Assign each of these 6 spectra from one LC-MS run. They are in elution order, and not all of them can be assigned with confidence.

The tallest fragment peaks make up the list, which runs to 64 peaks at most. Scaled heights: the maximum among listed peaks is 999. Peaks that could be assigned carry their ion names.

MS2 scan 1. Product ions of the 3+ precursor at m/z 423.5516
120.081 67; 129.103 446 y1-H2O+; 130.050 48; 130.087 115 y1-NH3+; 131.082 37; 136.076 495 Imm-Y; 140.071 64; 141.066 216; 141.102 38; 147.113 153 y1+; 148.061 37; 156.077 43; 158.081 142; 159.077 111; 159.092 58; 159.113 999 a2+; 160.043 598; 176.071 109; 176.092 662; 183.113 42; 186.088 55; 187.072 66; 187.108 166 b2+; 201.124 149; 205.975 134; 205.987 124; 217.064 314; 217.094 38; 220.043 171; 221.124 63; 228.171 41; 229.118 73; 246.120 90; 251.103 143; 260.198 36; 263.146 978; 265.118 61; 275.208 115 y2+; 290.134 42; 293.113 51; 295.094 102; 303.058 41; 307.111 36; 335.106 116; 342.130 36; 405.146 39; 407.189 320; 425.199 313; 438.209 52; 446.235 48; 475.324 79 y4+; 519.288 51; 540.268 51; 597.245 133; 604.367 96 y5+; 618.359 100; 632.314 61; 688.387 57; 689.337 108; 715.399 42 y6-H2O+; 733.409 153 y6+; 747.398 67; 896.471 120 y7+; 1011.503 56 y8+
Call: SVADYEETVKK (firm)
Explained intensity: 31%
Observed mass: 1267.633 Da
Order not shown by the fragments: S1-V2, T8-V9

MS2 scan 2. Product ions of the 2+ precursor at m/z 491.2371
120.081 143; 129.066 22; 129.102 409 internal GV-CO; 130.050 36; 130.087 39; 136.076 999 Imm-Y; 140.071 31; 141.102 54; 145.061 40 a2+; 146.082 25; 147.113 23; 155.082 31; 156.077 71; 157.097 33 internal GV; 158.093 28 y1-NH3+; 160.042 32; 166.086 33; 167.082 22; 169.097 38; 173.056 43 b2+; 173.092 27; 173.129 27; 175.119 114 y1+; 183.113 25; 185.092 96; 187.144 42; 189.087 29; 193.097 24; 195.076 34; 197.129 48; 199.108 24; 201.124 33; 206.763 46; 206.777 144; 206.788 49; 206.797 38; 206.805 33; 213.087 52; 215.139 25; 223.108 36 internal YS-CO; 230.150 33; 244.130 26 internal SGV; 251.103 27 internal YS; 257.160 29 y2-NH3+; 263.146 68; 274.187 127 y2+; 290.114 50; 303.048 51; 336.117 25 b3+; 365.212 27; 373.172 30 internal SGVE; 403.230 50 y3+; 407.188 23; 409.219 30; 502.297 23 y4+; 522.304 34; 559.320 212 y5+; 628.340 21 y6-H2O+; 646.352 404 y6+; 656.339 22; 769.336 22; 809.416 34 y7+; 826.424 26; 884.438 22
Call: DGYSGVEVR (firm)
Explained intensity: 60%
Observed mass: 980.460 Da
Order not shown by the fragments: D1-G2

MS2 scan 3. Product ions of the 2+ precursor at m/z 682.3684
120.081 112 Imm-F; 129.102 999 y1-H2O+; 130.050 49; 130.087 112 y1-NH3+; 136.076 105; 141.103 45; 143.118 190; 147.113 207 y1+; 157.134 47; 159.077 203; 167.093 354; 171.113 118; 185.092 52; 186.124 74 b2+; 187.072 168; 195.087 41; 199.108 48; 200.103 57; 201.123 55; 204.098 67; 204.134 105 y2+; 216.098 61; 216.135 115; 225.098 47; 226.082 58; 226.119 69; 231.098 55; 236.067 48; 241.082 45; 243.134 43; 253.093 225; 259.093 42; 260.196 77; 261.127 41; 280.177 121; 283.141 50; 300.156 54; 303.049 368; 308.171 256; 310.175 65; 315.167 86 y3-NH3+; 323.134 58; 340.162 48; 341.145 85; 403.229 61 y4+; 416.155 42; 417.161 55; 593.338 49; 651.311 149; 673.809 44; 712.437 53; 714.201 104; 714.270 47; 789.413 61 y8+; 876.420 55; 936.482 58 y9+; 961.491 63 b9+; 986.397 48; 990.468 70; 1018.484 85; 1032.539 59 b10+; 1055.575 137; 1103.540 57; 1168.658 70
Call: KGLEFSEGLAQGK (good)
Explained intensity: 30%
Observed mass: 1362.722 Da
Order not shown by the fragments: K1-G2, L3-E4, S6-L9

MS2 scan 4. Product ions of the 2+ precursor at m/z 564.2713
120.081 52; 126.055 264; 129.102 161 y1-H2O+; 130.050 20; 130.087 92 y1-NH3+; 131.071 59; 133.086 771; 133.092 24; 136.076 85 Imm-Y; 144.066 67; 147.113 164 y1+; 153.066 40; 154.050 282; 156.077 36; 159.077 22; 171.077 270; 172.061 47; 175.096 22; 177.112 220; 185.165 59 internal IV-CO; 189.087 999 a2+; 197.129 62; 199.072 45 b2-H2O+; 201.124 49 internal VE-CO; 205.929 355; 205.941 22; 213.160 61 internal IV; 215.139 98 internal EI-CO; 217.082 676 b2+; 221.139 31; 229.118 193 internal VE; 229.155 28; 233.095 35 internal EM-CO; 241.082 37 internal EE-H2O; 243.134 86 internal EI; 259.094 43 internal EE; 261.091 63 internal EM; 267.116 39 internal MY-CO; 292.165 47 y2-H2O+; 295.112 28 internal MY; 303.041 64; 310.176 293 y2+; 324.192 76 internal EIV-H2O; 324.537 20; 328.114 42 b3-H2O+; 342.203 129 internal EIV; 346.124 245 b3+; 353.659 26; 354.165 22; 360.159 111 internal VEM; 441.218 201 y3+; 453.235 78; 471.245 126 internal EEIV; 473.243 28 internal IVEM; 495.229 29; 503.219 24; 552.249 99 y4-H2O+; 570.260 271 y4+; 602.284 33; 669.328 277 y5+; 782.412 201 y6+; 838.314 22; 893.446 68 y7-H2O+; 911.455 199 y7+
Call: SEEIVEMYK (firm)
Explained intensity: 64%
Observed mass: 1126.528 Da
Order not shown by the fragments: S1-E2

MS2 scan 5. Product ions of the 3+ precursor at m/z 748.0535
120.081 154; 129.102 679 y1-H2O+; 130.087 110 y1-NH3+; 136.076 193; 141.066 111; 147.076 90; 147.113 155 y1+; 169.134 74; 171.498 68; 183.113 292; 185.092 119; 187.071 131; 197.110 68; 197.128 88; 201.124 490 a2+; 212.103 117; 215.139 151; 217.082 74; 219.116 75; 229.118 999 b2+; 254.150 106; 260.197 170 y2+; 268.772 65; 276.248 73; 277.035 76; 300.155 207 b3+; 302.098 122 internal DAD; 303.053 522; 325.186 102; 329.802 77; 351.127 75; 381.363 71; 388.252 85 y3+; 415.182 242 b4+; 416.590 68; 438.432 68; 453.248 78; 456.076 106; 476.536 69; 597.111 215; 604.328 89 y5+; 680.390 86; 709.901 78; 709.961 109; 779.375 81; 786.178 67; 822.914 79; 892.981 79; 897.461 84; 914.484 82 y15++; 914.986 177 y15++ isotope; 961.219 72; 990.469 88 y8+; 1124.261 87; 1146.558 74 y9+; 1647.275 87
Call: LDADPSLQ(+0.98)RVRQEESEQIK (fair); LDADPSLQRVRQ(+0.98)EESEQIK (speculative); LDADPSLQRVRQEESEQIK at M+1 (speculative)
A deamidated peptide is hard to tell from a heavier isotope of the unmodified one.
Observed mass: 2241.139 Da

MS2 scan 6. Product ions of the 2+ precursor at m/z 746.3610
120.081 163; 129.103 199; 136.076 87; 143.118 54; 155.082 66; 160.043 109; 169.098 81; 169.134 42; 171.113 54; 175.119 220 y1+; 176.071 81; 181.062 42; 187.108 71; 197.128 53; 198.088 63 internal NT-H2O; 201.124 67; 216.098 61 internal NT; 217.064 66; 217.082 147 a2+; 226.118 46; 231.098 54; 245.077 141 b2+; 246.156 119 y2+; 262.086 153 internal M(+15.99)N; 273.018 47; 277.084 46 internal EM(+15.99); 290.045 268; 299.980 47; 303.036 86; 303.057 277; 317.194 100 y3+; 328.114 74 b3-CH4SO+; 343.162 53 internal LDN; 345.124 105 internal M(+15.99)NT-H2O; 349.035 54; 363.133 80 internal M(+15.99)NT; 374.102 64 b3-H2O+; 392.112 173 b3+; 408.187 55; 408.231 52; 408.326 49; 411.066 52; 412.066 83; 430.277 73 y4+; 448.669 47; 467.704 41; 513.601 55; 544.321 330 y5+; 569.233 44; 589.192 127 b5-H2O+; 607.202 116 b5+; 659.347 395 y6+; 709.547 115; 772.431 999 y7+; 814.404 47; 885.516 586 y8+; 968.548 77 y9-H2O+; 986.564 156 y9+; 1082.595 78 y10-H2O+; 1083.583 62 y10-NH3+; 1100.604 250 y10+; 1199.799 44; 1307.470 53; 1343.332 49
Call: DEM(+15.99)NTILDNLAAR (firm)
Explained intensity: 63%
Observed mass: 1490.707 Da
Order not shown by the fragments: D1-E2

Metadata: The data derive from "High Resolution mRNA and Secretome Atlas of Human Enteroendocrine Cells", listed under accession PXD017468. Sample: Homo sapiens. The sample: material: organoid conditioned medium; treatment: forskolin; dose: 10 µM; time: 24 h secretion after 5 days differentiation; extract: 10 kDa filtrate, endogenous peptides. Digestion enzyme: trypsin. Which instrument and fragmentation? Q Exactive HF and HCD.